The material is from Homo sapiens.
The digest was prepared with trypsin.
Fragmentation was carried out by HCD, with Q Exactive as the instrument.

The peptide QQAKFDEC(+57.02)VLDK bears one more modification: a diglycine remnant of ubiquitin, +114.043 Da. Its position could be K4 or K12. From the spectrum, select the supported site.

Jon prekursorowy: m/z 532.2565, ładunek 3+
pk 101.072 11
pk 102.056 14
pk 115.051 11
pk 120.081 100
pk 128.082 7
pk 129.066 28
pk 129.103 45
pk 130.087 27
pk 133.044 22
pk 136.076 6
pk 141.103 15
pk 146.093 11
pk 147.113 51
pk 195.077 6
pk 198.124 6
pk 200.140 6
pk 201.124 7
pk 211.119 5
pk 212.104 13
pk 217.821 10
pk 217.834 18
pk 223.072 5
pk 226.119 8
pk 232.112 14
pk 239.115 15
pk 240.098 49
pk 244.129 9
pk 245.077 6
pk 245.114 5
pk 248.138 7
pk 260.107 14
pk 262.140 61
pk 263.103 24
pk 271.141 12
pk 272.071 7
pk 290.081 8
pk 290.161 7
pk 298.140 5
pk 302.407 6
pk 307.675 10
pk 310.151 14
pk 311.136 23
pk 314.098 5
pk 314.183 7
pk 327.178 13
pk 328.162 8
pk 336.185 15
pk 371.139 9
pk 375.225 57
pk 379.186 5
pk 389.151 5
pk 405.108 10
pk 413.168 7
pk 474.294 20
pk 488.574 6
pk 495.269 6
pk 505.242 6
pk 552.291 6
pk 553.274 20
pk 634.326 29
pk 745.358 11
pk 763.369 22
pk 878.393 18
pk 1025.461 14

K4 is the modified position, so the peptide reads QQAK(+114.04)FDEC(+57.02)VLDK. Placement on K4 fits y1+ at 147.113, y2+ at 262.140 and y3+ at 375.225; placement on K12 does not.

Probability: 99%
Ions assigned:
  101.072 a1+
  102.056 immonium E
  120.081 immonium F
  129.103 y1-H2O+
  130.087 y1-NH3+
  133.044 immonium C(cam)
  147.113 y1+
  232.112 internal C(+57.02)V-CO
  239.115 b2-H2O+
  240.098 b2-NH3+
  244.129 y2-H2O+
  245.077 internal DE
  245.114 y2-NH3+
  260.107 internal C(+57.02)V
  262.140 y2+
  263.103 internal FD
  272.071 internal EC(+57.02)-H2O
  290.081 internal EC(+57.02)
  310.151 b3-H2O+
  311.136 b3-NH3+
  314.183 internal AK(+114.04)
  328.162 b3+
  371.139 internal EC(+57.02)V-H2O
  375.225 y3+
  389.151 internal EC(+57.02)V
  405.108 internal DEC(+57.02)
  474.294 y4+
  505.242 internal K(+114.04)FD
  552.291 b4-H2O+
  553.274 b4-NH3+
  634.326 y5+
  745.358 y6-H2O+
  763.369 y6+
  878.393 y7+
  1025.461 y8+